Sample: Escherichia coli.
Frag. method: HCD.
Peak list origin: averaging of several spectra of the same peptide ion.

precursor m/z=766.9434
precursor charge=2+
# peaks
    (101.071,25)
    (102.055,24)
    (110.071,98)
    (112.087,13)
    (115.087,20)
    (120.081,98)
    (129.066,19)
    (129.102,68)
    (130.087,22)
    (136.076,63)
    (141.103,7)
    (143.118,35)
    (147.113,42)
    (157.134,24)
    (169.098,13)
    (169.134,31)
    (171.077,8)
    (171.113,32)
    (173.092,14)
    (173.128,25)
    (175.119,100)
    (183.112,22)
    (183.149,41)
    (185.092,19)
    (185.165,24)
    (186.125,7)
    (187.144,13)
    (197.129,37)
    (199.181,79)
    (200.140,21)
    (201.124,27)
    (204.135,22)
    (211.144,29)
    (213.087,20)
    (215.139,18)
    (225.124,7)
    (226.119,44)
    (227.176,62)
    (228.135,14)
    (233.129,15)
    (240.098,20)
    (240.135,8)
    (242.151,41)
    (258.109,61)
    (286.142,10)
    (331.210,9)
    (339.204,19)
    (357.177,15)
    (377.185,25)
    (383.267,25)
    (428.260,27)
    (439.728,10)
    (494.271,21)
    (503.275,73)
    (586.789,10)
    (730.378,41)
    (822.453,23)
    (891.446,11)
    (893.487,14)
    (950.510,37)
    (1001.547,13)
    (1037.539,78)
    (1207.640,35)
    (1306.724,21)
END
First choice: LIVGISGASGAIYGVR
Match probability: 0.99
Molecular formula: C69H117N19O20
Protein's organism: Escherichia coli
Order not shown by the fragments: S9-I12, G14-V15
Assigned peaks:
| m/z | ion |
|---|---|
| 175.119 | y1 +R |
| 331.210 | y3 +GV |
| 494.271 | y4 +Y |
| 822.453 | y8 |
| 893.487 | y9 +A |
| 950.510 | y10 +G |
| 1037.539 | y11 +S |
| 1207.640 | y13 +GI |
| 1306.724 | y14 +V |
| 227.176 | b2 +LI |
| 383.267 | b4 +VG |
| 199.181 | a2 |
| 242.151 | GAI internal |
| 112.087 | immonium R-NH3 |
| 136.076 | immonium Y |